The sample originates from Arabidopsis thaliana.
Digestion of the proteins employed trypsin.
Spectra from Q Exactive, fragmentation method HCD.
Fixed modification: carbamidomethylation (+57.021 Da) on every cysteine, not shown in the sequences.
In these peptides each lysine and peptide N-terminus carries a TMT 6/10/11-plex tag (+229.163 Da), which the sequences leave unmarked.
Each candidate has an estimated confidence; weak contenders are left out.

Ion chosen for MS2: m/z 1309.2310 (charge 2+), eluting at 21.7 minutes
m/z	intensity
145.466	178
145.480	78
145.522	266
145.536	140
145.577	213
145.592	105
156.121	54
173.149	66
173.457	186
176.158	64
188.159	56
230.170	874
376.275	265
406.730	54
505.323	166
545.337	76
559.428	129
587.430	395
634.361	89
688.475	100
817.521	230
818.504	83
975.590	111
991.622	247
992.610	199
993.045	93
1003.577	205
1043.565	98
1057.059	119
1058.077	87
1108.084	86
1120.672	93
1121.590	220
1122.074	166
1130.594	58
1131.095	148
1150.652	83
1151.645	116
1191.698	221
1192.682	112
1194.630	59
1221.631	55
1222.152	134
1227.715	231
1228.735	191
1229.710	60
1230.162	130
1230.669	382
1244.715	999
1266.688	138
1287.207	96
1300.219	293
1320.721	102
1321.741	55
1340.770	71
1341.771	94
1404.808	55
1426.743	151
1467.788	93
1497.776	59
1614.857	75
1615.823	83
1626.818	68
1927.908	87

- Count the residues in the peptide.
  A total of 14 residues.

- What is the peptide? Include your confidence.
  #1 KTEGEFFEAEKEEK (confidence 0.99)

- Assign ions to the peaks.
  - 230.170: cleaved tag
- 376.275: y(1)+
- 505.323: y(2)+
- 559.428: a(1)+
- 587.430: b(1)+
- 634.361: y(3)+
- 688.475: b(2)+
- 817.521: b(3)+
- 975.590: a(5)+
- 991.622: y(4)+
- 1003.577: b(5)+
- 1057.059: b(12)++
- 1120.672: y(5)+
- 1121.590: b(13)++
- 1150.652: b(6)+
- 1151.645: b(6)+ iso1
- 1191.698: y(6)+
- 1300.219: prec-H2O++
- 1320.721: y(7)+
- 1426.743: b(8)+
- 1467.788: y(8)+
- 1497.776: b(9)+
- 1614.857: y(9)+
- 1626.818: b(10)+

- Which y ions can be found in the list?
  y1, y2, y3, y4, y5, y6, y7, y8 and y9.

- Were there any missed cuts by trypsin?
  Yes, 2: after K1 and K11.

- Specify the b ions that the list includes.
  b1, b2, b3, b5, b6, b8, b9, b10, b12 and b13.